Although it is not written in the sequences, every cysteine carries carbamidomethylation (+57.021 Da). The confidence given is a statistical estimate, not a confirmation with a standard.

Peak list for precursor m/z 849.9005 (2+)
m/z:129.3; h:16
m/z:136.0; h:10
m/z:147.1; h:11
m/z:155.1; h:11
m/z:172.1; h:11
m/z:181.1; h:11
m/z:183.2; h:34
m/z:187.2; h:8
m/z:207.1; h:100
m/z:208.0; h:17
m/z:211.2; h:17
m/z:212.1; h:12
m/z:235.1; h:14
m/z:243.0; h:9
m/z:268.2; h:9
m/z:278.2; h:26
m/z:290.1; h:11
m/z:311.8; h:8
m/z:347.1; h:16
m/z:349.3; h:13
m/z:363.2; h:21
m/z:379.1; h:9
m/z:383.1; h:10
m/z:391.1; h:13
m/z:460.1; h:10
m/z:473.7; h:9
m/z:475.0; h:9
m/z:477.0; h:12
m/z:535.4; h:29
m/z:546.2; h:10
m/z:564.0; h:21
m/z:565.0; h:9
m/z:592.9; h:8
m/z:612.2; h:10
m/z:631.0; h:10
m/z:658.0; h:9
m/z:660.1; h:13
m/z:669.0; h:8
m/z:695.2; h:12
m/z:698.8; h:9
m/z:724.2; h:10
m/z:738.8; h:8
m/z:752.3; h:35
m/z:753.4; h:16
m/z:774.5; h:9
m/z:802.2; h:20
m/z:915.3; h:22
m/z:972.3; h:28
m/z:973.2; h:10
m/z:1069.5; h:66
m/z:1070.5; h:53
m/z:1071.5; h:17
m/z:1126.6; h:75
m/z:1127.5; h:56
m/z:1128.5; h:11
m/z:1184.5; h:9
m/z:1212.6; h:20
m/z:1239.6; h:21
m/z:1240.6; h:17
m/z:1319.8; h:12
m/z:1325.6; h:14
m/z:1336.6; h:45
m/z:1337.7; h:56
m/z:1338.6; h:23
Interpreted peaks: 349.3 is y3, 695.2 is y6, 752.3 is y7, 915.3 is y8, 972.3 is y9, 1069.5 is y10, 535.4 is y10++, 1126.6 is y11, 1239.6 is y12, 1336.6 is y13, 669.0 is y13++, 235.1 is b2, 363.2 is b3, 460.1 is b4, 546.2 is y5-H2O, 207.1 is a2, 136.0 is imm Y, 753.4 is y7 isotope, 973.2 is y9 isotope, 1070.5 is y10 isotope, 1127.5 is y11 isotope, 1240.6 is y12 isotope
Likeliest peptide: SFQPLGPGYGMSQSSR [0.99]
Modified residues: none
Molecular formula: C73H111N21O24S
Calculated monoisotopic mass: 1697.7832 Da
Mass error: +1.9 ppm
Explained intensity: 53%
Organism: Rattus norvegicus

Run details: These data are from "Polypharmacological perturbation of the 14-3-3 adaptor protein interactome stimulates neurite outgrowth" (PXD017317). The sample originates from Rattus norvegicus. The sample: material: cortical neuron lysate; time: 7 days in vitro; extract: GST-14-3-3 epsilon pull-down. Enzymatic digestion was performed using trypsin. Analysis was carried out on Orbitrap Fusion. Expect fragment mass errors of up to 0.5 m/z.